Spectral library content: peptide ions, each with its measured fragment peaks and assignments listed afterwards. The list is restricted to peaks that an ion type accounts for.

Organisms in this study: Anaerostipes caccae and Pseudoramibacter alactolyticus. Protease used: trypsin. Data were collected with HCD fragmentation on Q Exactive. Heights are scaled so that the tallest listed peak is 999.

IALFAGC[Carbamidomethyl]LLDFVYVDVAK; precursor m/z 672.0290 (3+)
185.128 = 265 b2+,
218.149 = 155 y2+,
263.104 = 148 int DF,
263.139 = 142 int VY,
317.218 = 181 y3+,
378.165 = 321 int YVD,
432.246 = 179 y4+,
531.315 = 243 y5+,
694.378 = 999 y6+,
733.367 = 360 b7+,
793.446 = 513 y7+,
846.457 = 292 b8+,
940.507 = 208 y8+,
1055.542 = 336 y9+,
1168.618 = 156 y10+
How sure: 0.99

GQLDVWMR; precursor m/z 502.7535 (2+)
72.081 = 405 imm(V),
84.045 = 242 imm(Q-NH3),
86.097 = 999 imm(L/I),
101.071 = 115 imm(Q),
158.093 = 138 a2+,
159.092 = 153 imm(W),
169.061 = 501 b2-NH3+,
175.119 = 361 y1+,
186.087 = 996 b2+,
282.145 = 68 b3-NH3+,
289.133 = 127 y2-NH3+,
306.159 = 66 y2+,
465.235 = 97 y7-H2O++,
475.212 = 60 y3-NH3+,
492.235 = 337 y3+,
591.306 = 517 y4+,
706.333 = 697 y5+,
819.416 = 659 y6+
How sure: 0.99

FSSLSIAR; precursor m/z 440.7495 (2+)
86.097 = 417 imm(L/I),
112.087 = 23 imm(R-NH3),
120.081 = 999 imm(F),
158.092 = 19 y1-NH3+,
173.129 = 86 int SL-CO,
175.119 = 97 y1+,
185.130 = 23 int IA,
201.123 = 48 int SL,
207.113 = 246 a2+,
217.099 = 73 b2-H2O+,
229.130 = 37 y2-NH3+,
235.108 = 95 b2+,
246.158 = 37 y2+,
304.130 = 67 b3-H2O+,
314.693 = 25 y6-H2O++,
359.239 = 32 y3+,
446.273 = 214 y4+,
559.356 = 78 y5+,
646.388 = 318 y6+,
715.405 = 28 y7-H2O+,
733.421 = 195 y7+
How sure: 0.99